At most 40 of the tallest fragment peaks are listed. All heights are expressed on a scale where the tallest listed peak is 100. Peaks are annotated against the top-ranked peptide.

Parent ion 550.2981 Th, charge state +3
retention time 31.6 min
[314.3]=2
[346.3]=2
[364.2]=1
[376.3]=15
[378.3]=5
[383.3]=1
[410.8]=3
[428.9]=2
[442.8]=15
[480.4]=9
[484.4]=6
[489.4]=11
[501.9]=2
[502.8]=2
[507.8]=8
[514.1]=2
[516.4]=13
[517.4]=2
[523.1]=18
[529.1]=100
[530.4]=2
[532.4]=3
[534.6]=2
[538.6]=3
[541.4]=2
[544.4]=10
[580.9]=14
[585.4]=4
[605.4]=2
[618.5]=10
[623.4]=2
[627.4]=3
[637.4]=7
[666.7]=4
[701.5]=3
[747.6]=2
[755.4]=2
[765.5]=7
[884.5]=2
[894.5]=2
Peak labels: 376.3 y1, 489.4 y2, 618.5 y3, 765.5 y4, 894.5 y5, 585.4 y7++, 480.4 b2, 627.4 b3, 755.4 b4, 378.3 b4++, 884.5 b5, 442.8 b5++, 516.4 b6++, 580.9 b7++, 637.4 b8++, 544.4 p-H2O+++
Likeliest peptide: (tmt)-IHM(ox)QEM(ox)ELK(tmt) (prob. 0.99)
Modifications: a TMT 6/10/11-plex tag on the N-terminus, oxidation on M3, oxidation on M6 and a TMT 6/10/11-plex tag on K9
Molecular formula: C65[13C]8H123N15[15N]2O21S2
Monoisotopic mass: 1647.8730 Da
Cleavages seen: 7 of 8
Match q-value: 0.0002
Source protein: RalBP1-associated Eps domain-containing protein 1 (REPS1, Q96D71)

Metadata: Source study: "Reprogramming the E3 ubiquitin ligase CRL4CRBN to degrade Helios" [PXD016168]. The sample comes from Homo sapiens. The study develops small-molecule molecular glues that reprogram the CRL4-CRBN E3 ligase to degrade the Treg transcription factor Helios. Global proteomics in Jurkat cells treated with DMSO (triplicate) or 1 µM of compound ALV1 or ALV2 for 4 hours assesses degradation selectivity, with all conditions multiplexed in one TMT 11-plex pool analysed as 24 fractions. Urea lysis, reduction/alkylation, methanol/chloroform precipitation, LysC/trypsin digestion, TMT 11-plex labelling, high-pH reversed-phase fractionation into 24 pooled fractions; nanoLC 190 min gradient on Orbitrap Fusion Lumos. Conditions of this sample: run type: fraction series; strain: Jurkat; material: cells; health: T-cell acute lymphoblastic leukemia cell line; time: 4 hours; tmt channels: vehicle (DMSO) x3, ALV1 1 µM, ALV2 1 µM; fraction: 24. Protease for the digest: trypsin. Fragmentation: CID; instrument: Orbitrap Fusion Lumos. Expect fragment mass errors of up to 0.5 m/z.